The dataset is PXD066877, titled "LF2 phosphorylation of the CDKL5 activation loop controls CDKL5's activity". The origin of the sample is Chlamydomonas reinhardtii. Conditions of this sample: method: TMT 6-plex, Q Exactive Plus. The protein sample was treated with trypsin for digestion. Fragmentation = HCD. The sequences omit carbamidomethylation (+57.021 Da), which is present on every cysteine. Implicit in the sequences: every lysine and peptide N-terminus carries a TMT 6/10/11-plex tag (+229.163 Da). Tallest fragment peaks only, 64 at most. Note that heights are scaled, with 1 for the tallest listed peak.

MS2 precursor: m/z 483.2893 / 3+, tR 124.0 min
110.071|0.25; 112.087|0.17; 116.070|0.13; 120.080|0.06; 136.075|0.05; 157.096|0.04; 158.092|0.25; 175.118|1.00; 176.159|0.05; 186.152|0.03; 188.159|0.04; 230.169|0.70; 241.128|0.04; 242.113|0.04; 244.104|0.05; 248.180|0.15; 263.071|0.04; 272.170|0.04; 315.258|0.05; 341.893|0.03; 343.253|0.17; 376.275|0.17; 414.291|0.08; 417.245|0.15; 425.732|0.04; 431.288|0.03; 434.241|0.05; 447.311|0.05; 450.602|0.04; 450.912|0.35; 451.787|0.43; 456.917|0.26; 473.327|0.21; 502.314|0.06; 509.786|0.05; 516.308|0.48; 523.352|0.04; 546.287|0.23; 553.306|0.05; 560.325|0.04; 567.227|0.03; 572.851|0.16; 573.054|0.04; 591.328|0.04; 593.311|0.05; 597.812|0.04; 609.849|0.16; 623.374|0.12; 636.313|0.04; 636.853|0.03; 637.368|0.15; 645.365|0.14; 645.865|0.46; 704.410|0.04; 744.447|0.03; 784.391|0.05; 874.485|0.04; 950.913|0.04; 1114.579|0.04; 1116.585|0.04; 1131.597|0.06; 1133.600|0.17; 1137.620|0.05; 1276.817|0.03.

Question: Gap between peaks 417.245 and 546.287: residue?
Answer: The gap is 129.042, which matches glutamate (E), residue mass 129.043.

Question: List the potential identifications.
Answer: LSKDEIER, probability 99%

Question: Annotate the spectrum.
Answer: 175.118 is y(1); 230.169 is whole tag; 516.308 is b(5)(2+); 451.787 is b(4)(2+); 158.092 is y(1)-NH3; 546.287 is y(4); 112.087 is immonium R-NH3; 343.253 is b(1); 572.851 is b(6)(2+); 417.245 is y(3); 637.368 is b(7)(2+); 315.258 is a(1); 553.306 is y(7)(2+); 509.786 is y(6)(2+); 560.325 is int SKD

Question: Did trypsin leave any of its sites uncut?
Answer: n = 1; after K3.